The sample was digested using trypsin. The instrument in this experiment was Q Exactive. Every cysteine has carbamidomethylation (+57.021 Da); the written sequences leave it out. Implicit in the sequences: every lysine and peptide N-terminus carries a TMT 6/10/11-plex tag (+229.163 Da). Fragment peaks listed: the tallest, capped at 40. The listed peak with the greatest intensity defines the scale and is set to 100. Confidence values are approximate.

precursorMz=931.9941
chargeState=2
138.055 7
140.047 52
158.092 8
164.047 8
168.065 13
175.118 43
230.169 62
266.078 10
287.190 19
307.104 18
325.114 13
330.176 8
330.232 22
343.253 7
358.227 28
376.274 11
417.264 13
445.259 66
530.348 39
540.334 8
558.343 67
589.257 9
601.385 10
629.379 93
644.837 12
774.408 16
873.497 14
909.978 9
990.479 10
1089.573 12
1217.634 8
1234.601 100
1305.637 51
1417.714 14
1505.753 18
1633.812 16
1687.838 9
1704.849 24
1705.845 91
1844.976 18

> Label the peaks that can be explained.
y1 +R	175.12
y7	774.41
y9 +SE	990.48
y11 +PF	1234.60
y12 +A	1305.64
y14 +SI	1505.75
b1 +G	287.19
b2 +A	358.23
b3 +S	445.26
b4 +I	558.34
b5 +A	629.38
b7 +PF	873.50
b9 +SE	1089.57
b10 +Q	1217.63
b12 +AE	1417.71
y1-NH3	158.09
y3-NH3	330.18
b4-H2O	540.33
a2	330.23
a3	417.26
a4	530.35
a5	601.39
PFSEQ internal	589.26
whole tag	230.17

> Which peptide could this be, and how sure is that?
GASIAPFSEQAEVTAR
Match probability: 99%
Next best: none close

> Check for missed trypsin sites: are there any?
No, none.